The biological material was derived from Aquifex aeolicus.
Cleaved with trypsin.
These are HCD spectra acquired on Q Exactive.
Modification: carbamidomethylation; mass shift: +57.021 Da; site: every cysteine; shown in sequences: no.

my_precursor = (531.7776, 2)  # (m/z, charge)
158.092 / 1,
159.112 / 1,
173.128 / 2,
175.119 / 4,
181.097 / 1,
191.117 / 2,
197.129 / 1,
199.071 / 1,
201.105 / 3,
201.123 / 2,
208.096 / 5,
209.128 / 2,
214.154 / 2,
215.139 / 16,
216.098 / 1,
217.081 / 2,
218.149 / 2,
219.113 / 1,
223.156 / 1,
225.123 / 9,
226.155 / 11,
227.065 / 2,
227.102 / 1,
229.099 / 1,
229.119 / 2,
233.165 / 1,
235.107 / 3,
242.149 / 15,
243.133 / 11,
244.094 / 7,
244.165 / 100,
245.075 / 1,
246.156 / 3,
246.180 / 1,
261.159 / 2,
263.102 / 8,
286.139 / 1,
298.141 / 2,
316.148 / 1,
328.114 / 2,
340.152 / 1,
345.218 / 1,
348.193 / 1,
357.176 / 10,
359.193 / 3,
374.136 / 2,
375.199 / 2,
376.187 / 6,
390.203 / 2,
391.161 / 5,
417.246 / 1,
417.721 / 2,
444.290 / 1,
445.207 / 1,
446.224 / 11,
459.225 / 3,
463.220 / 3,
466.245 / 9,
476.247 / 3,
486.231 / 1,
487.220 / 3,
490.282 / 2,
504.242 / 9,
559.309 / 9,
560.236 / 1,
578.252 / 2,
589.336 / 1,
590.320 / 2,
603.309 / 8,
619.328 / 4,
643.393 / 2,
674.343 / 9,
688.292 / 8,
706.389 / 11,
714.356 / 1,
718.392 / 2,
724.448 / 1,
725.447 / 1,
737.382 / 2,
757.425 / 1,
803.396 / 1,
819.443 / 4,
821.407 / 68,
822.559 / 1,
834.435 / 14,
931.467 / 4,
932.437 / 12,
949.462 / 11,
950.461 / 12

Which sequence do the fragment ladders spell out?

Precursor m/z = 531.7776, charge = 2+, neutral mass = 1061.541 Da.

The y series is read from the C-terminus and starts from water plus a proton (19.018):
y2 244.165: +225.147 = a gap, perhaps K + P
y3 359.193: +115.028 = D
y4 446.224: +87.031 = S
y5 559.309: +113.085 = L/I
y7 821.407: +262.098 = a gap, perhaps D + F, or M + M
y8 949.462: +128.055 = Q
Interval from the last y ion to the full peptide (MH+): 113.09 = L/I

Beginning at a proton (1.007), read the b ions from the N-terminus:
b2 242.149: +241.142 = a gap, perhaps L/I + Q
b3 357.176: +115.027 = D
b4 504.242: +147.066 = F

Together the steps give LQDFLSD(225.147 Da), with each open stretch written as its mass. Any L could be I.

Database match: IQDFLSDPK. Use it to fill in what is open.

225.147 = PK (calculated 225.148)
The whole peptide comes to 1061.539 Da, against 1061.541 measured.

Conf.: 0.99
Fragment assignments: {"int. LS-CO": 173.128, "int. LS": 201.123, "a(2)": 214.154, "int. QD-CO": 216.098, "b(2)-NH3": 225.123, "y(2)-H2O": 226.155, "int. FL-CO": 233.165, "int. DF-CO": 235.107, "b(2)": 242.149, "int. QD": 244.094, "y(2)": 244.165, "int. FL": 261.159, "int. DF": 263.102, "int. LSD-H2O": 298.141, "int. LSD": 316.148, "b(3)-NH3": 340.152, "int. FLS": 348.193, "b(3)": 357.176, "y(3)": 359.193, "int. DFL": 376.187, "int. QDF": 391.161, "y(4)": 446.224, "int. DFLS": 463.220, "a(4)": 476.247, "b(4)-H2O": 486.231, "b(4)-NH3": 487.220, "b(4)": 504.242, "y(5)": 559.309, "y(7)-H2O": 803.396, "y(7)": 821.407, "y(8)-NH3": 932.437, "y(8)": 949.462, "y(8) M+1": 950.461}